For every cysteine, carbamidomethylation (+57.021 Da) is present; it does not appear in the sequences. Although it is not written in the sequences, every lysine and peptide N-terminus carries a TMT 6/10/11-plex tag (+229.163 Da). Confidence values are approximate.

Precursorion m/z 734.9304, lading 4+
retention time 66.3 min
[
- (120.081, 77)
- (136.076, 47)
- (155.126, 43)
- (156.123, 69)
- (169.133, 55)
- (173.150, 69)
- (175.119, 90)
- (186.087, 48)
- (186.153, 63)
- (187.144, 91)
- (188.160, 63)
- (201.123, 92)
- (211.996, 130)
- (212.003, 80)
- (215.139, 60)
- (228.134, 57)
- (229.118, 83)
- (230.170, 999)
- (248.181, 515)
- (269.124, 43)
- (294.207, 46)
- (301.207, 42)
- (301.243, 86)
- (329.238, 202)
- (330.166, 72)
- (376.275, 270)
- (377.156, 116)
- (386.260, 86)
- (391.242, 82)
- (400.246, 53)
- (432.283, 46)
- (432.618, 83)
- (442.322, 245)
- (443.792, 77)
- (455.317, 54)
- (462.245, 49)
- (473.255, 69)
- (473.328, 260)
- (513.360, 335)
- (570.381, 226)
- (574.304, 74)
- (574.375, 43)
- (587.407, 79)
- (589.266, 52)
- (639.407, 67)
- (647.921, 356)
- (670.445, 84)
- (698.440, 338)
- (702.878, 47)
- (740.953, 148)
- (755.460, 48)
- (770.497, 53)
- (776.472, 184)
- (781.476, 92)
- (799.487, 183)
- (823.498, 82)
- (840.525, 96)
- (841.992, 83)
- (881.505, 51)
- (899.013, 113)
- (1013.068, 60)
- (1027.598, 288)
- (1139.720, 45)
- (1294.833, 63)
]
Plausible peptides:
1) VLAGQTLDINMAGEPKPNRPK | almost certain, 99%
Chemical formula: C121[13C]12H225N32[15N]3O36S; Mass error: +1.3 ppm; Share of listed intensity explained: 68%; Cleavages seen: 16 of 20; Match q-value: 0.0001; From protein: RNA-binding protein Raly (Raly, Q64012)
Peak labels:
[
- (120.081, 77) unassigned
- (136.076, 47) unassigned
- (155.126, 43) unassigned
- (156.123, 69) unassigned
- (169.133, 55) unassigned
- (173.150, 69) unassigned
- (175.119, 90) unassigned
- (186.087, 48) int GQ
- (186.153, 63) unassigned
- (187.144, 91) int TL-CO
- (188.160, 63) unassigned
- (201.123, 92) int LD-CO
- (211.996, 130) unassigned
- (212.003, 80) unassigned
- (215.139, 60) int TL
- (228.134, 57) int IN
- (229.118, 83) int LD
- (230.170, 999) whole tag
- (248.181, 515) unassigned
- (269.124, 43) unassigned
- (294.207, 46) unassigned
- (301.207, 42) unassigned
- (301.243, 86) a1
- (329.238, 202) b1
- (330.166, 72) int TLD
- (376.275, 270) y1
- (377.156, 116) unassigned
- (386.260, 86) unassigned
- (391.242, 82) unassigned
- (400.246, 53) unassigned
- (432.283, 46) y7^3
- (432.618, 83) unassigned
- (442.322, 245) b2
- (443.792, 77) unassigned
- (455.317, 54) y2-H2O
- (462.245, 49) unassigned
- (473.255, 69) unassigned
- (473.328, 260) y2
- (513.360, 335) b3
- (570.381, 226) b4
- (574.304, 74) unassigned
- (574.375, 43) unassigned
- (587.407, 79) unassigned
- (589.266, 52) unassigned
- (639.407, 67) y7-NH3^2
- (647.921, 356) y7^2
- (670.445, 84) a5
- (698.440, 338) b5
- (702.878, 47) unassigned
- (740.953, 148) y9^2
- (755.460, 48) unassigned
- (770.497, 53) unassigned
- (776.472, 184) y10^2
- (781.476, 92) b6-H2O
- (799.487, 183) b6
- (823.498, 82) y5-NH3
- (840.525, 96) y5
- (841.992, 83) y11^2
- (881.505, 51) unassigned
- (899.013, 113) y12^2
- (1013.068, 60) y14^2
- (1027.598, 288) b8
- (1139.720, 45) unassigned
- (1294.833, 63) y7
]

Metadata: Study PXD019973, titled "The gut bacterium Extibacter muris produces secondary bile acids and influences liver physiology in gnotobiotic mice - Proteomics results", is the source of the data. Organism(s): Mus musculus. Digestion of the proteins employed trypsin. Source instrument: Q Exactive HF.